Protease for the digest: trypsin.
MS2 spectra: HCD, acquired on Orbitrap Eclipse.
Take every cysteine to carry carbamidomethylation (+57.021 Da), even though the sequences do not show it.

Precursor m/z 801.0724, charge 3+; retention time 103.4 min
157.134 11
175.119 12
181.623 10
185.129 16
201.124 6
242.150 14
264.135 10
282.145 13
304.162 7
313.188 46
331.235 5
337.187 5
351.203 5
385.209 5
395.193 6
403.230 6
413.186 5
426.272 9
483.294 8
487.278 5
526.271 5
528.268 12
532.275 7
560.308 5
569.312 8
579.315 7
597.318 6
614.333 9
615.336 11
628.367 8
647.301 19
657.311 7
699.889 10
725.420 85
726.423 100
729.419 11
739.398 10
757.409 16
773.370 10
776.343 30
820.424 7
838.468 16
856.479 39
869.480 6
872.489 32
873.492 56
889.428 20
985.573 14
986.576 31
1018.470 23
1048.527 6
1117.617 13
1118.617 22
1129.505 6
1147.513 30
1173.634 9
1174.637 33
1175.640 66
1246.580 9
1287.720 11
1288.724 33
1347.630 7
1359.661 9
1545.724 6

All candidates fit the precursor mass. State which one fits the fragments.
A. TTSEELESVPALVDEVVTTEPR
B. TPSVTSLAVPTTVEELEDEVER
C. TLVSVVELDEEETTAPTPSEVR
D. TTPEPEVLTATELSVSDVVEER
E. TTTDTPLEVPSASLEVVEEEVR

Best fit: B

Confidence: firm, 99%
Peak annotations: 175.119 y1, 304.162 y2, 385.209 b4, 403.230 y3, 528.268 int PTTVE, 532.275 y4, 647.301 y5, 657.311 int PTTVEE, 729.419 a8, 739.398 b8-H2O, 757.409 b8, 773.370 y13++, 776.343 y6, 838.468 b9-H2O, 856.479 b9, 889.428 y7, 1018.470 y8, 1129.505 y9-H2O, 1147.513 y9, 1246.580 y10, 1347.630 y11, 1545.724 y13
Probable second peptide in the scan: ALQLGMLFPPAEALK [z=2] - 185.129 b2, 313.188 b3, 331.235 y3, 426.272 b4, 483.294 b5, 614.333 b6, 628.367 y6, 725.420 y7, 872.489 y8, 985.573 y9, 1173.634 y11